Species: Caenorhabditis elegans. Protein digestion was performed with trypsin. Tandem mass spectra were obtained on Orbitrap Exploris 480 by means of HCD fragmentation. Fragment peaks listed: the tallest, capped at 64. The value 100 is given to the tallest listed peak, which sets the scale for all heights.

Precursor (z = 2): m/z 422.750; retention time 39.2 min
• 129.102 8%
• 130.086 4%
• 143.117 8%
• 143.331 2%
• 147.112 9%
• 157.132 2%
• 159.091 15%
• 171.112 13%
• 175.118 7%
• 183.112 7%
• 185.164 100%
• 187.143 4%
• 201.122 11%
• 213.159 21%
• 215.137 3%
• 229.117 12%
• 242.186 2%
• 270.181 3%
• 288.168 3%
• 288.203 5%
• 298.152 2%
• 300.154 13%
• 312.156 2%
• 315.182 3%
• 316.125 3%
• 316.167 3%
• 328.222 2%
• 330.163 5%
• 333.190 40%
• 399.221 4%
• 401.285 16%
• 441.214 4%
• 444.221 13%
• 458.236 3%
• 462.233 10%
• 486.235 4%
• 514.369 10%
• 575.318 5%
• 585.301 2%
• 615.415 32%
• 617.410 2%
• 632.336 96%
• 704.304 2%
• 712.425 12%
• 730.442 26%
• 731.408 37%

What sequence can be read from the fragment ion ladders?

The uncharged mass of the precursor at m/z 422.750 (2+) is 843.485 Da.

The y series goes from the C-terminus, and its starting value is water plus a proton (19.018):
y1 147.112: +128.094 = K
y2 333.190: +186.078 = W
y3 462.233: +129.043 = E
y4 575.318: +113.085 = L/I
y5 632.336: +57.018 = G
y6 731.408: +99.072 = V
Going from the last y ion to the whole peptide (MH+): 113.08 = L/I

Here is the b series, read from the N-terminus and starting from a proton (1.007):
b2 213.159: +212.152 = a mass that would fit L/I + V
b3 270.181: +57.022 = G

The assignment is IVGIEWK, and calculation gives its mass as 843.485 Da. Note that the steps do not separate L from I.

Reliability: 99%
Labelled peaks: y1 147.112, y2 333.190, y3 462.233, y4 575.318, y4²⁺ 288.168, y5 632.336, y6 731.408, b2 213.159, b3 270.181, y1-H2O 129.102, y1-NH3 130.086, y2-H2O 315.182, y2-NH3 316.167, y3-H2O 444.221, a2 185.164, a3 242.186, internal-GI-CO 143.117, internal-GI 171.112, internal-GIE 300.154, internal-EW 316.125, internal-VGIE 399.221, internal-GIEW 486.235, imm(W) 159.091